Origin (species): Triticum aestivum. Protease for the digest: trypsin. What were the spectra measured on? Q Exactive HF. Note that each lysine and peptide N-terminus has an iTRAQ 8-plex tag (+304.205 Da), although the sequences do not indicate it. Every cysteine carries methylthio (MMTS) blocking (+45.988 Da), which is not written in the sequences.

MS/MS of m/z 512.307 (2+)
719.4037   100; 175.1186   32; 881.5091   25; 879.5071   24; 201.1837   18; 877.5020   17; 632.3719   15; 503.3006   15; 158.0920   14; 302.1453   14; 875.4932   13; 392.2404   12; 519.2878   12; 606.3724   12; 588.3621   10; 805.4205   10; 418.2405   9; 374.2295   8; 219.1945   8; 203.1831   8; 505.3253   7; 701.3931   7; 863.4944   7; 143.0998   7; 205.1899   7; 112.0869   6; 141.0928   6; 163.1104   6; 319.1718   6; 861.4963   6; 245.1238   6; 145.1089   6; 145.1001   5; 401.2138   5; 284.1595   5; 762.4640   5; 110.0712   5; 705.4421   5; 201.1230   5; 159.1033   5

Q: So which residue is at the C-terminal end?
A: R, that is, arginine.

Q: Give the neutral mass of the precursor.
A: Mass (neutral) 1022.599 Da, computed as (m/z − 1.00728) × 2.

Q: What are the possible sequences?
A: {"SLTVGSR": 0.99}

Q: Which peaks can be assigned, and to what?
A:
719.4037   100 [none]; 175.1186   32 [y1]; 881.5091   25 [none]; 879.5071   24 [none]; 201.1837   18 [none]; 877.5020   17 [none]; 632.3719   15 [y6]; 503.3006   15 [precursor-H2O++]; 158.0920   14 [y1-NH3]; 302.1453   14 [y3-NH3]; 875.4932   13 [none]; 392.2404   12 [b1]; 519.2878   12 [y5]; 606.3724   12 [b3]; 588.3621   10 [b3-H2O]; 805.4205   10 [none]; 418.2405   9 [y4]; 374.2295   8 [none]; 219.1945   8 [none]; 203.1831   8 [none]; 505.3253   7 [b2]; 701.3931   7 [none]; 863.4944   7 [none]; 143.0998   7 [none]; 205.1899   7 [none]; 112.0869   6 [imm(R-NH3)]; 141.0928   6 [none]; 163.1104   6 [none]; 319.1718   6 [y3]; 861.4963   6 [none]; 245.1238   6 [y2-NH3]; 145.1089   6 [none]; 145.1001   5 [none]; 401.2138   5 [y4-NH3]; 284.1595   5 [none]; 762.4640   5 [b5]; 110.0712   5 [none]; 705.4421   5 [b4]; 201.1230   5 [none]; 159.1033   5 [none]

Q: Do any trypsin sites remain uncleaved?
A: No site was missed.

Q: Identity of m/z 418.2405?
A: The ion y4 accounts for m/z 418.2405: the last 4 residues (VGSR), charge 1+.

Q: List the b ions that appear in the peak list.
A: b1, b2, b3, b4 and b5.

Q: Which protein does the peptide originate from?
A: Catalase-1 (CAT1, Q43206), residues 31 to 37; it is shared, with other genes numbering 4.